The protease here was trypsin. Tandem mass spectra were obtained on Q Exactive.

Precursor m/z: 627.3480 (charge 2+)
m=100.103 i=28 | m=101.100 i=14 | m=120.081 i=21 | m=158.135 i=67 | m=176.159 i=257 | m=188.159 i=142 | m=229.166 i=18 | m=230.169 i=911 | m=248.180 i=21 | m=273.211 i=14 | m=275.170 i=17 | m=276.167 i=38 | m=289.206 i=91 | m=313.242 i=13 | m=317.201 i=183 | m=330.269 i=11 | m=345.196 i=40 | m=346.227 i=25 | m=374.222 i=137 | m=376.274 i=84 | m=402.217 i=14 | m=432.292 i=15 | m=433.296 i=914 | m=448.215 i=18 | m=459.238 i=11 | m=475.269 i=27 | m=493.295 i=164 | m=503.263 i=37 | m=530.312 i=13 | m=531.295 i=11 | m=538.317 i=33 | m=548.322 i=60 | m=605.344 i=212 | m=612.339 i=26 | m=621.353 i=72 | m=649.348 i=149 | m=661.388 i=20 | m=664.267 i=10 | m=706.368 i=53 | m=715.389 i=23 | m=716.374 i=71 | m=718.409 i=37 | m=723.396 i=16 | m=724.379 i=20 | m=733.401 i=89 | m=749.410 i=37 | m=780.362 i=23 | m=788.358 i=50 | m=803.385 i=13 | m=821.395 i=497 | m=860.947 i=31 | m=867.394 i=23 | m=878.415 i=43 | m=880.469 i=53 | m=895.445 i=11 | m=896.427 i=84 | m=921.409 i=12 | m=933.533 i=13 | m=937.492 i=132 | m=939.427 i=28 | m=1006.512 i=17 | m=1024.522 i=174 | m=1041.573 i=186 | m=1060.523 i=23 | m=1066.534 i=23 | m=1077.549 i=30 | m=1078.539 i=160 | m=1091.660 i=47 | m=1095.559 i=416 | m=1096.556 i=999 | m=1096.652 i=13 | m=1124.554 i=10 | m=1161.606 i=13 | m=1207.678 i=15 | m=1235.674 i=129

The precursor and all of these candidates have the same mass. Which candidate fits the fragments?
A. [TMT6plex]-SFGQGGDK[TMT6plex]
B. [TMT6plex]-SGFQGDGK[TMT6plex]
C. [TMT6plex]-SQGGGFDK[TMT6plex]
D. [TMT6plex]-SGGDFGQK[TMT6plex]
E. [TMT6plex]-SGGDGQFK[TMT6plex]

Result: B, [TMT6plex]-SGFQGDGK[TMT6plex].

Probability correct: 99%
Peak annotations:
- imm F, 120.081
- whole tag, 230.169
- a1, 289.206
- b1, 317.201
- a2, 346.227
- b2, 374.222
- y1, 376.274
- y2, 433.296
- a3, 493.295
- y3-H2O, 530.312
- y3-NH3, 531.295
- y3, 548.322
- y4, 605.344
- a4, 621.353
- b4, 649.348
- b5, 706.368
- y5-H2O, 715.389
- y5-NH3, 716.374
- y5, 733.401
- b6-H2O, 803.385
- b6, 821.395
- b7, 878.415
- y6, 880.469
- y7, 937.492